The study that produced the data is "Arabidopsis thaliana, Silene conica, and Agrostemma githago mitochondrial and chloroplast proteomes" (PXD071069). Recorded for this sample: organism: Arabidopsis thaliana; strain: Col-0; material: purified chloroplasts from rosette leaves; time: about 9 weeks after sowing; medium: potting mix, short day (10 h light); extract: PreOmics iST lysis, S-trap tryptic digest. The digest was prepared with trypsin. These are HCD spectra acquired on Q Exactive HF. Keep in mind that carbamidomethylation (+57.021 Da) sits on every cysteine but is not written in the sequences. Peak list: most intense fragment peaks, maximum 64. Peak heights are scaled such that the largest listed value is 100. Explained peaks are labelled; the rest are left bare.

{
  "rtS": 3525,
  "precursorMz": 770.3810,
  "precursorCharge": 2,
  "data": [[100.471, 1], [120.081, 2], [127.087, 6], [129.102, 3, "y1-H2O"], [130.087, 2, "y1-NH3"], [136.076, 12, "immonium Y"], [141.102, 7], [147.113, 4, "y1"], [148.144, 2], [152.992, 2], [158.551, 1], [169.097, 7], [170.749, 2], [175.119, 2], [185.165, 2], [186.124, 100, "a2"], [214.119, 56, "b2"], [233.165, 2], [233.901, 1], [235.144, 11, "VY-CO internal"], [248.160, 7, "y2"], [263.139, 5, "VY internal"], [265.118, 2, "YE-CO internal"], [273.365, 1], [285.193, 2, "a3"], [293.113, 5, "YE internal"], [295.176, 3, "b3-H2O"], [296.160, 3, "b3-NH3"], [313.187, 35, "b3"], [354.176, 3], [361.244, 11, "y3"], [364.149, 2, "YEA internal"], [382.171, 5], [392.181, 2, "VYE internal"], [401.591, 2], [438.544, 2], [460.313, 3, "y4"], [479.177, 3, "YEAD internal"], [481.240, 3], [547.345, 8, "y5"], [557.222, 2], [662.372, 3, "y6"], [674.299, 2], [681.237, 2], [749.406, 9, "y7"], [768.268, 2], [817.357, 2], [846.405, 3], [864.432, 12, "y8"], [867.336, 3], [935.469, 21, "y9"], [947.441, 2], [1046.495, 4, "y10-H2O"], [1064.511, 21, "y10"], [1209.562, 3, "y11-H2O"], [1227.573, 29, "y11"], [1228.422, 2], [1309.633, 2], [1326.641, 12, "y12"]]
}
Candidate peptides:
1. NVVYEADSDSVLTK 99%
PTMs: none
Formula: C66H106N16O26
Mass error: +0.7 ppm
Matched intensity: 84%
Bonds covered: 12 of 13
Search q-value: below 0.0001
Observed mass: 1538.747 Da
Stretches of unproven order: N1-V2